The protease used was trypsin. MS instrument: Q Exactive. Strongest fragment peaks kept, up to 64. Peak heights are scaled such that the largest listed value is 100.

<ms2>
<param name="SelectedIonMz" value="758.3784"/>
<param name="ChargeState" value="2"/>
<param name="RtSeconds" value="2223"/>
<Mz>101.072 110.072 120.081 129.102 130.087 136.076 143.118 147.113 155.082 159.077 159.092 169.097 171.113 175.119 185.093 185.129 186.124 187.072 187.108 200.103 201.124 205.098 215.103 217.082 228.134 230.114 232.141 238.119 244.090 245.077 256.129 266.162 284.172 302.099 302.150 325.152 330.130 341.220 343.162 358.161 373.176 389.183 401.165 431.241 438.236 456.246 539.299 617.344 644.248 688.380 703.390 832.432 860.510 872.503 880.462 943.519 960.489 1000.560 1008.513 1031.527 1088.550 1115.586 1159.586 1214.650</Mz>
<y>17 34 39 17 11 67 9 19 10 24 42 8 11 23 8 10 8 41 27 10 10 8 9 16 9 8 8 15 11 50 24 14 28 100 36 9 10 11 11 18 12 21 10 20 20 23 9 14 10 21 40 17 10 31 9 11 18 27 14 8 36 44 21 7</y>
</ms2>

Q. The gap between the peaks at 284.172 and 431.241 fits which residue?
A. The two peaks differ by 147.069; this matches phenylalanine (F), residue mass 147.068.

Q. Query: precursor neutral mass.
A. Multiplying (m/z − 1.00728) by 2 gives a neutral mass of 1514.742 Da.

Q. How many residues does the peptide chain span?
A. Its length is 15 residues.

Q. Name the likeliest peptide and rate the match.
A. DADVDGALAASVFHK (near certain, 99%)

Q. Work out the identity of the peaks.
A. 302.10 = b3+, 1115.59 = y11+, 187.07 = b2+, 120.08 = immonium F, 110.07 = immonium H, 872.50 = y8+, 284.17 = y2+, 1000.56 = y10+, 159.08 = a2+, 688.38 = y6+, 431.24 = y3+, 147.11 = y1+, 129.10 = y1-H2O+, 617.34 = y5+, 266.16 = y2-H2O+, 373.18 = a4+, 130.09 = y1-NH3+, 343.16 = int VDGA, 644.25 = b7+, 330.13 = int DVD, 401.17 = b4+, 230.11 = int AAS, 1214.65 = y12+